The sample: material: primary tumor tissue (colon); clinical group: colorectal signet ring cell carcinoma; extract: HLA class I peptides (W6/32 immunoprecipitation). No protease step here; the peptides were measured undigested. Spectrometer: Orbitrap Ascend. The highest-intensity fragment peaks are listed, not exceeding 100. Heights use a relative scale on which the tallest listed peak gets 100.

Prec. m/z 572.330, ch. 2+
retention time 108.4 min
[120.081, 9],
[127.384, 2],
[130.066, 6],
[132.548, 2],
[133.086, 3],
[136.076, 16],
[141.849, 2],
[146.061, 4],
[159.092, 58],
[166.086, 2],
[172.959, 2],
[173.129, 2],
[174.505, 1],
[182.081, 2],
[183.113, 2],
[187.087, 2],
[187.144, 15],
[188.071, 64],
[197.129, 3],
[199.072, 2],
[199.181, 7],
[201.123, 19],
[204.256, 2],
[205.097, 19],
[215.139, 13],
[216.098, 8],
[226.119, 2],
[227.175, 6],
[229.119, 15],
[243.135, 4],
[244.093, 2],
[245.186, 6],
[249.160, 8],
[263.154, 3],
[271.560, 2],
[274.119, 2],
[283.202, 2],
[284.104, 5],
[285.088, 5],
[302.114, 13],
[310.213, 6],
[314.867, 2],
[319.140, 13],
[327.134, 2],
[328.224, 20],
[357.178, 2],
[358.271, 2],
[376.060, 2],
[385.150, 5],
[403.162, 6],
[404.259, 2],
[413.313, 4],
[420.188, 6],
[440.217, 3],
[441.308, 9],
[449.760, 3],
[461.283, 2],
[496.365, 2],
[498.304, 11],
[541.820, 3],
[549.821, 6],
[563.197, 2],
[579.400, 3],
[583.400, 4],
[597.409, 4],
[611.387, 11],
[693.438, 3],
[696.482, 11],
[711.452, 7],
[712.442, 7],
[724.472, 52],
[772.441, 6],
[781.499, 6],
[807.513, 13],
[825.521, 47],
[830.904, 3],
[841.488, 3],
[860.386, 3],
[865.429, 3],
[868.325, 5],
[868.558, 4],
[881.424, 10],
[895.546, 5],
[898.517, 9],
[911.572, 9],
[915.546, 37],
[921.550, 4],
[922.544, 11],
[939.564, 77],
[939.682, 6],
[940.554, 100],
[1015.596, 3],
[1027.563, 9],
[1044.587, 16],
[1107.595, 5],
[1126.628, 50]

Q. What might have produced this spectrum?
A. VELRILTNW
Reliability: high
Also possible: none

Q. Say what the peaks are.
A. 205.097: y1+, 319.140: y2+, 420.188: y3+, 915.546: y7+, 1044.587: y8+, 229.119: b2+, 498.304: b4+, 611.387: b5+, 724.472: b6+, 825.521: b7+, 939.564: b8+, 187.087: y1-H2O+, 302.114: y2-NH3+, 403.162: y3-NH3+, 898.517: y7-NH3+, 449.760: y7-NH3++, 1027.563: y8-NH3+, 807.513: b7-H2O+, 404.259: b7-H2O++, 921.550: b8-H2O+, 922.544: b8-NH3+, 461.283: b8-H2O++, 201.123: a2+, 696.482: a6+, 911.572: a8+, 187.144: int(LT-CO), 197.129: int(LT-H2O), 199.181: int(IL-CO), 215.139: int(LT), 216.098: int(TN), 227.175: int(IL), 243.135: int(EL), 310.213: int(ILT-H2O), 328.224: int(ILT), 496.365: int(LRIL), 159.092: imm(W)

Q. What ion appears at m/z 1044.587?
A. m/z 1044.587 corresponds to y8+, i.e. the last 8 residues (ELRILTNW), charge 1+.